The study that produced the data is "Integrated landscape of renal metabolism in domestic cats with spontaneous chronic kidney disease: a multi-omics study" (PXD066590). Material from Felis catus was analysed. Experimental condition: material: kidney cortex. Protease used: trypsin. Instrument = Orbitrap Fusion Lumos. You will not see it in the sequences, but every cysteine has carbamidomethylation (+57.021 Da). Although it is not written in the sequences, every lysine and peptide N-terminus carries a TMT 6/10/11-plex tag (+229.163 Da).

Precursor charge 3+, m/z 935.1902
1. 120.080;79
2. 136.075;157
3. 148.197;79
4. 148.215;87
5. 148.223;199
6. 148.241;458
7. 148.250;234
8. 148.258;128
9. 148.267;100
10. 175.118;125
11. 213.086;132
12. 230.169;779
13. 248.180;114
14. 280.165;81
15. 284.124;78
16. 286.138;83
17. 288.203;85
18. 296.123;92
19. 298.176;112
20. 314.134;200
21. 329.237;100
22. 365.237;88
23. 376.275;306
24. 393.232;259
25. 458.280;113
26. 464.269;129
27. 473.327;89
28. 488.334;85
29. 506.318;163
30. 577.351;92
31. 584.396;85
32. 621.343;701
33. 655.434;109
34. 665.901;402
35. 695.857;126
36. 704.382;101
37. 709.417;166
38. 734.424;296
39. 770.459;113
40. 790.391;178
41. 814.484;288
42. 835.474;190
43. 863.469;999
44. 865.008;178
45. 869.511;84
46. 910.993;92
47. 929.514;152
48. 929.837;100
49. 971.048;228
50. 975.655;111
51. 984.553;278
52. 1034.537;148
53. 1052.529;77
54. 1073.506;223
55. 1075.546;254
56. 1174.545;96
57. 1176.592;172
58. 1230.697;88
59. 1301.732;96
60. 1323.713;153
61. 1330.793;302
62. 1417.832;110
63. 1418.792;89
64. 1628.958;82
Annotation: y1 376.275; y4 975.655; y4(2+) 488.334; y7 1330.793; y7(2+) 665.901; y8 1417.832; y8(2+) 709.417; y10(2+) 814.484; y11(2+) 865.008; y13(2+) 971.048; b1 393.232; b2 506.318; b3 621.343; b4 734.424; b5 863.469; b7 1075.546; b8 1176.592; a1 365.237; a5 835.474; precursor-NH3(3+) 929.514; int(PD) 213.086; int(PLS-H2O) 280.165; int(PDT-H2O) 296.123; int(PLS) 298.176; int(PDT) 314.134; immonium Y 136.075; whole tag 230.169
Possible sequences: {"YIDLEPDTPLSPEELKEK": 0.99}
Modifications: only the fixed ones; Molecular formula: C119[13C]12H210N23[15N]3O40; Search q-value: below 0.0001; Source protein: Pleckstrin homology domain containing A6 (PLEKHA6, A0ABI7Z532); Location: 1087-1104; Measured neutral mass: 2802.549 Da